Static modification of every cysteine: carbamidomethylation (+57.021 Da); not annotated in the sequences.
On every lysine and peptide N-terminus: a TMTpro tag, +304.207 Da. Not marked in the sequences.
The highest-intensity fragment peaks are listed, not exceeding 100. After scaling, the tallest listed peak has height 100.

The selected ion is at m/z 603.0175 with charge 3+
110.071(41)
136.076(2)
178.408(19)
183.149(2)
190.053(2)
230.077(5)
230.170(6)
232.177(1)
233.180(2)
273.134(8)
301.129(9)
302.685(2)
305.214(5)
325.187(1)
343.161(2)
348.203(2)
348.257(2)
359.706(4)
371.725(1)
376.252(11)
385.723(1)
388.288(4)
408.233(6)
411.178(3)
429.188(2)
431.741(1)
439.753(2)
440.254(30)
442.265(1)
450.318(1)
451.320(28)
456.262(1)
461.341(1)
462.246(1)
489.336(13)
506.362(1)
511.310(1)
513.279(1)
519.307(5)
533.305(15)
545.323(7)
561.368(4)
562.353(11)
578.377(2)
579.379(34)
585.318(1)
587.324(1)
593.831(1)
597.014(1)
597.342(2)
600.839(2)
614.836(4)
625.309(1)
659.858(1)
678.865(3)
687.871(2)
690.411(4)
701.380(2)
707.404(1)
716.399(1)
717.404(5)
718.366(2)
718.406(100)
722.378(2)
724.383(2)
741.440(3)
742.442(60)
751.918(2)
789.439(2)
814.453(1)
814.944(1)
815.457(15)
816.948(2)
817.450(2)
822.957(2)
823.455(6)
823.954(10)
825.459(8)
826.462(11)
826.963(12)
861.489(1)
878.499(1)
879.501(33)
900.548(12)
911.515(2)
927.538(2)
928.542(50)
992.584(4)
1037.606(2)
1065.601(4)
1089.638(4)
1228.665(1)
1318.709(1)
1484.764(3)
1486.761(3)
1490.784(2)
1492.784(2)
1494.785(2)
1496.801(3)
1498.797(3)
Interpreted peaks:
y1+ +K	451.320
y2+ +Q	579.379
y3+ +Y	742.442
y3++	371.725
y4+ +H	879.501
y4++	440.254
y5+ +L	992.584
y6+ +P	1089.638
y6++	545.323
y8+ +DN	1318.709
y8++	659.858
y9++ +I	716.399
b1+ +A	376.252
b2+ +I	489.336
b4+ +DN	718.406
b5+ +P	815.457
b6+ +L	928.542
b7+ +H	1065.601
b7++	533.305
b8+ +Y	1228.665
b8++	614.836
b9++ +Q	678.865
y2-H2O+	561.368
y2-NH3+	562.353
y4-H2O+	861.489
y4-NH3++	431.741
y7-NH3++	593.831
b4-NH3+	701.380
b6-NH3+	911.515
a1+	348.257
a2+	461.341
a4+	690.411
a6+	900.548
a7+	1037.606
precursor-H2O+++	597.014
precursor-NH3+++	597.342
internal DN	230.077
internal HY-CO	273.134
internal HY	301.129
internal NPL	325.187
internal IDN	343.161
internal PLH	348.203
internal HYQ	429.188
internal NPLH	462.246
H immonium	110.071
Y immonium	136.076
cleaved tag	305.214
Peptide: AIDNPLHYQK
Confidence: 99%
Modifications: only the fixed ones; Elemental formula: C70[13C]14H133N17[15N]4O22; Theoretical neutral mass: 1806.0285 Da; Mass error: +1.2 ppm; Matched intensity: 76%; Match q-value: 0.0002; Source protein: CCR4-NOT transcription complex subunit 1 (CNOT1, A5YKK6); Location: 94-103; Neutral mass: 1806.031 Da; Cleavage: one end was not made by the enzyme

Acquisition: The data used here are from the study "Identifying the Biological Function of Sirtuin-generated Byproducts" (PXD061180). Origin (species): Homo sapiens. Sample details: strain: HCT116; material: cell lysate; extract: soluble fraction after 48-58 °C heat gradient; multiplexed treatments: water control, O-acetyl-ADP-ribose, ADP-ribose, nicotinamide, NAD, AMP (1 mM each). Cleaved with trypsin. MS2 spectra: HCD, acquired on Orbitrap Fusion Lumos.